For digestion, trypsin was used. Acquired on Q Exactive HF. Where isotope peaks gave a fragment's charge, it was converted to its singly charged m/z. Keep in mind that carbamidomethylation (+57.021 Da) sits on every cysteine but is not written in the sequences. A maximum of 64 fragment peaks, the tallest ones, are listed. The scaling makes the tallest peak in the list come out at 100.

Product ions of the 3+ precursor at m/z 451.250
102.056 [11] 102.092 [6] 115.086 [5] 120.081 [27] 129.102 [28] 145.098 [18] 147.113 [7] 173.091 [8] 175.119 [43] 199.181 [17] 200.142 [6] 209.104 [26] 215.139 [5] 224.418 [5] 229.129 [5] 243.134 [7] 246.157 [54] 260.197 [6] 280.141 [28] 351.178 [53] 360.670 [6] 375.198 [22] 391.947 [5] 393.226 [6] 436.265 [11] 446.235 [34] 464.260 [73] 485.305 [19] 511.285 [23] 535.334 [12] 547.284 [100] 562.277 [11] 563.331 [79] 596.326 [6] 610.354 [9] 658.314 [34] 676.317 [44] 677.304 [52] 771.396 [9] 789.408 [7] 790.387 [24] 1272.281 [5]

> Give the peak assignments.
y1 +R: 175.119
y2 +A: 246.157
y3 +E: 375.198
y4 +A: 446.235
y5 +T: 547.284
y7 +LE: 789.408
b2 +AH: 209.104
b3 +A: 280.141
b4 +A: 351.178
b5 +I: 464.260
b6 +V: 563.331
y2-17: 229.129
y6-18: 658.314
y7-18: 771.396
a5: 436.265
a6: 535.334
internal TA-28: 145.098
internal TA: 173.091
internal LE-28: 215.139
internal LE: 243.134
internal HAAI: 393.226
imm E: 102.056

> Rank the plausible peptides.
AHAAIVLETAEAR
Reliability: secure